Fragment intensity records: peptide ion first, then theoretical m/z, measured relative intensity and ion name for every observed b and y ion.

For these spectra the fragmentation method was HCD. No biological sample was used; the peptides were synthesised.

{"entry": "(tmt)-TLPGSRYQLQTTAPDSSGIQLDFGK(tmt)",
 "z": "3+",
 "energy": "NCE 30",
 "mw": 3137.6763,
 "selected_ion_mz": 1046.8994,
 "peaks": [[331.218, 1538, "b1"], [376.276, 2307, "y1"], [433.297, 1922, "y2"], [444.302, 2693, "b2"], [580.366, 5771, "y3"], [623.361, 384, "b9^2"], [687.391, 1153, "b10^2"], [695.393, 3076, "y4"], [737.914, 1538, "b11^2"], [746.896, 3076, "y12^2"], [782.414, 769, "y13^2"], [788.438, 3845, "b12^2"], [808.477, 2693, "y5"], [823.957, 8075, "b13^2"], [929.997, 9999, "b15^2"], [936.535, 3462, "y6"], [973.513, 1153, "b16^2"], [1017.029, 1922, "b17^2"], [1049.619, 769, "y7"], [1102.081, 5000, "b19^2"], [1106.641, 1538, "y8"], [1166.111, 3462, "b20^2"], [1193.673, 769, "y9"], [1222.653, 1538, "b21^2"], [1245.715, 384, "b9"], [1280.166, 5771, "b22^2"], [1280.705, 9613, "y10"], [1348.198, 4231, "y23^2"], [1353.700, 769, "b23^2"], [1404.740, 1153, "y24^2"], [1492.785, 6923, "y12"], [1563.822, 769, "y13"], [1575.869, 769, "b12"], [1646.906, 1153, "b13"], [1664.869, 384, "y14"]]}

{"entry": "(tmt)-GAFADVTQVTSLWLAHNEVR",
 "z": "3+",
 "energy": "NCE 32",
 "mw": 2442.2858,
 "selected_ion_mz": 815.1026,
 "peaks": [[175.119, 1538, "y1"], [274.187, 2693, "y2"], [327.670, 1153, "y5^2"], [358.229, 384, "b2"], [363.188, 769, "y6^2"], [403.230, 384, "y3"], [419.730, 769, "y7^2"], [505.297, 769, "b3"], [512.770, 2307, "y8^2"], [517.273, 2307, "y4"], [569.312, 769, "y9^2"], [576.334, 1538, "b4"], [612.828, 1153, "y10^2"], [654.332, 5385, "y5"], [663.352, 1922, "y11^2"], [691.361, 9999, "b5"], [712.886, 769, "y12^2"], [725.369, 9228, "y6"], [776.915, 384, "y13^2"], [790.430, 8075, "b6"], [827.439, 384, "y14^2"], [838.453, 7309, "y7"], [891.477, 4231, "b7"], [1019.536, 5385, "b8"], [1024.532, 9999, "y8"], [1085.560, 1153, "b18^2"], [1118.604, 1922, "b9"], [1135.094, 384, "b19^2"], [1137.616, 2693, "y9"], [1219.652, 769, "b10"], [1224.648, 4614, "y10"], [1306.684, 769, "b11"], [1325.696, 6537, "y11"], [1419.768, 769, "b12"], [1424.765, 1538, "y12"], [1552.823, 769, "y13"]]}

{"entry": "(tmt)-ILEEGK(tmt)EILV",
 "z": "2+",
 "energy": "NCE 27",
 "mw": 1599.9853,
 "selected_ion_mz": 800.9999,
 "peaks": [[231.170, 200, "y2"], [343.254, 3000, "b1"], [344.254, 400, "y3"], [456.338, 1300, "b2"], [564.855, 800, "b6^2"], [585.381, 900, "b3"], [629.376, 3100, "b7^2"], [629.876, 1500, "y9^2"], [685.918, 7499, "b8^2"], [714.424, 1200, "b4"], [742.460, 9999, "b9^2"], [830.555, 100, "y5"], [887.576, 900, "y6"], [1016.619, 600, "y7"], [1145.661, 500, "y8"], [1258.746, 900, "y9"]]}

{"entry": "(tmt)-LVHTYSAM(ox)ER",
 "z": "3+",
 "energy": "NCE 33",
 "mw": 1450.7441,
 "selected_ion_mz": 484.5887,
 "peaks": [[175.119, 2199, "y1"], [290.194, 7499, "b3^2"], [304.162, 200, "y2"], [340.718, 5200, "b4^2"], [343.254, 2199, "b1"], [386.668, 200, "y6^2"], [422.250, 600, "b5^2"], [437.192, 200, "y7^2"], [442.323, 9999, "b2"], [451.197, 300, "y3"], [465.766, 500, "b6^2"], [505.722, 200, "y8^2"], [522.234, 1100, "y4"], [574.802, 200, "b8^2"], [579.382, 2900, "b3"], [609.266, 5000, "y5"], [639.323, 200, "b9^2"], [680.429, 500, "b4"], [772.329, 2300, "y6"], [873.377, 1200, "y7"]]}

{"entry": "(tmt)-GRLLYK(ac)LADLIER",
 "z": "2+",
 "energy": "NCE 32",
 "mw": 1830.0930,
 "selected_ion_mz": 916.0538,
 "peaks": [[175.119, 6601, "y1"], [287.192, 200, "b1"], [304.162, 500, "y2"], [417.246, 400, "y3"], [443.293, 1100, "b2"], [501.819, 400, "b6^2"], [530.330, 9999, "y4"], [556.377, 200, "b3"], [558.361, 400, "b7^2"], [593.879, 400, "b8^2"], [645.357, 300, "y5"], [651.393, 5297, "b9^2"], [669.461, 200, "b4"], [707.935, 1700, "b10^2"], [716.394, 200, "y6"], [764.477, 700, "b11^2"], [772.962, 200, "y12^2"], [828.998, 900, "b12^2"], [829.478, 700, "y7"], [832.524, 300, "b5"], [999.583, 200, "y8"], [1002.630, 100, "b6"], [1162.647, 100, "y9"], [1301.778, 300, "b9"]]}

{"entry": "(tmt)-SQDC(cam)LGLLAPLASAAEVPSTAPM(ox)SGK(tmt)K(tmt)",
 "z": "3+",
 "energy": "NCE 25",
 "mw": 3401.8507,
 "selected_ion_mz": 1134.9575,
 "peaks": [[376.276, 732, "y1"], [560.288, 975, "b3"], [561.341, 1463, "y6^2"], [596.860, 488, "y7^2"], [739.426, 7319, "y10^2"], [788.960, 1708, "y11^2"], [833.402, 488, "b5"], [853.482, 732, "y12^2"], [877.587, 244, "y4"], [889.000, 488, "y13^2"], [890.424, 488, "b6"], [924.519, 488, "y14^2"], [968.035, 244, "y15^2"], [1003.508, 1219, "b7"], [1108.622, 2195, "y18^2"], [1116.592, 3415, "b8"], [1121.675, 2927, "y6"], [1144.140, 732, "y19^2"], [1187.629, 8290, "b9"], [1192.712, 732, "y7"], [1200.682, 732, "y20^2"], [1285.735, 244, "y22^2"], [1380.792, 488, "y9"], [1397.766, 488, "b11"], [1422.292, 1219, "y24^2"], [1468.803, 732, "b12"], [1477.845, 9999, "y10"], [1514.298, 488, "b26^2"], [1576.913, 488, "y11"], [1626.872, 488, "b14"], [1705.956, 488, "y12"], [1826.952, 488, "b16"], [1926.020, 1219, "b17"]]}

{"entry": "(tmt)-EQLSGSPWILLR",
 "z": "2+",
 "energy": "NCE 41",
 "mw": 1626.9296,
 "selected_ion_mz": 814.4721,
 "peaks": [[175.119, 8598, "y1"], [288.203, 1300, "y2"], [359.213, 7201, "b1"], [401.287, 1400, "y3"], [487.271, 6899, "b2"], [514.371, 800, "y4"], [600.355, 3601, "b3"], [687.387, 2300, "b4"], [700.450, 300, "y5"], [744.409, 3200, "b5"], [797.503, 2300, "y6"], [831.441, 9999, "b6"], [884.535, 500, "y7"], [928.494, 400, "b7"], [941.557, 1600, "y8"], [1028.589, 3200, "y9"], [1114.573, 3601, "b8"], [1141.673, 2099, "y10"], [1227.657, 800, "b9"], [1269.731, 2400, "y11"], [1340.741, 300, "b10"]]}